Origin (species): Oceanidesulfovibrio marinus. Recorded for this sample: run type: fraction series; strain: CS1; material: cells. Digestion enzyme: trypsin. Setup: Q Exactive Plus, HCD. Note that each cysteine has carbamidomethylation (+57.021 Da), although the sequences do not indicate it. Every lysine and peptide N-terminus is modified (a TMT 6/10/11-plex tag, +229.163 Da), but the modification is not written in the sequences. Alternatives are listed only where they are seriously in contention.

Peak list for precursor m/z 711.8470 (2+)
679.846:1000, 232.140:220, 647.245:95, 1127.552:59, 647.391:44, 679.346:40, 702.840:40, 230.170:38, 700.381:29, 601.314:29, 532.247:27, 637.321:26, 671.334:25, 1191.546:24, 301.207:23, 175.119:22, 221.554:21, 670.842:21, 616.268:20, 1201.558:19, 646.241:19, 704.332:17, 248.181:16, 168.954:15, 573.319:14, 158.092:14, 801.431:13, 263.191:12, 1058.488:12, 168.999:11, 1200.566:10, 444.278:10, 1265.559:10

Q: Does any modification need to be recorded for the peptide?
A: Yes, this peptide has oxidation on M7.

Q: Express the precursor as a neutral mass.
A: 1421.679 Da = 2 × (m/z − 1.00728).

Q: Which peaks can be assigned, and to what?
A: 158.09 = y(1)-NH3 | 175.12 = y(1) | 230.17 = tag ion | 232.14 = y(2) | 301.21 = b(1) | 444.28 = a(3) | 573.32 = a(4) | 601.31 = b(4) | 679.85 = prec-CH4SO(2+) | 700.38 = b(5) | 702.84 = prec-H2O(2+) | 801.43 = b(6) | 1058.49 = y(10)-CH4SO | 1127.55 = b(9)-CH4SO | 1191.55 = b(9)

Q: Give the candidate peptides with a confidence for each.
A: AGNEVTM[Oxidation]QDGR
Match probability: 99%
Other candidates: none

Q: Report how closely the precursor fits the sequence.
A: Theoretical m/z = 711.8459, thus error = +1.6 ppm.

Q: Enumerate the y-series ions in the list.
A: y1 and y2.